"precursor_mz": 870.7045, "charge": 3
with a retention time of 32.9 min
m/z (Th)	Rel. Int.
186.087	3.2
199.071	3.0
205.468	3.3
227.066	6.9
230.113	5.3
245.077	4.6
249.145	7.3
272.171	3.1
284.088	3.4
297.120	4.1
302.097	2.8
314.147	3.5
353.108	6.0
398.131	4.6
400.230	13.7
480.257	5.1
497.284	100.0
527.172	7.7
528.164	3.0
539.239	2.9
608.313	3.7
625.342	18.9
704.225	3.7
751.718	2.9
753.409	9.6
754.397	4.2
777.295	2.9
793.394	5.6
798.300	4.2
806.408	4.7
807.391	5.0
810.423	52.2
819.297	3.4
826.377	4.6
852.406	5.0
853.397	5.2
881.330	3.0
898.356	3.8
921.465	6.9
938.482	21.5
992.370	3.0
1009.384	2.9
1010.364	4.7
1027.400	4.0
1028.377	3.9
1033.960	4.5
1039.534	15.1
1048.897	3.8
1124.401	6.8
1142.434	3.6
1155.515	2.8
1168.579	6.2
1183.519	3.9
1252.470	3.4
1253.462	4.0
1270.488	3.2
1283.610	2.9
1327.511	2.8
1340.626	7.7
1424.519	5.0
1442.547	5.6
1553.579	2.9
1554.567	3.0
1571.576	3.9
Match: EDGNEED(-h2o)KENQGDETQGQQPPQR
Confidence in the match: 55%
Alternatives: EDGNEE(-h2o)DKENQGDETQGQQPPQR, 25%; EDGNE(-h2o)EDKENQGDETQGQQPPQR, 5%
Source protein: Y-box-binding protein 1 (YBX1, P67809) | Location: 257-279 | Species: Homo sapiens
Labelled peaks under the best match:
186.087  internal QG
227.066  b2-18
230.113  internal TQ
245.077  b2
249.145  y4^2+
284.088  b3-18
302.097  b3
314.147  internal QGQ
398.131  b4-18
400.230  y3
480.257  y4-17
497.284  y4
527.172  b5-18
528.164  b5-17
608.313  y5-17
625.342  y5
753.409  y6
777.295  b14-18^2+
793.394  y7-17
810.423  y7
881.330  b8-18
921.465  y8-17
938.482  y8
1010.364  b9-18
1028.377  b9
1039.534  y9
1048.897  b19-17^2+
1124.401  b10-18
1142.434  b10
1168.579  y10
1183.519  y21^2+
1252.470  b11-18
1253.462  b11-17
1270.488  b11
1283.610  y11
1327.511  b12
1340.626  y12
1424.519  b13-18
1442.547  b13
1553.579  b14-18
1554.567  b14-17
1571.576  b14

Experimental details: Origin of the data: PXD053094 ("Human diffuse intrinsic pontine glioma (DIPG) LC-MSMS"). Sample organism: Homo sapiens. Sample details: material: anti-Flag immunoprecipitate from whole-cell lysate; extract: Flag affinity pull-down, SDS-PAGE gel bands. Protein cleavage by trypsin. MS2 spectra: HCD, acquired on Q Exactive HF.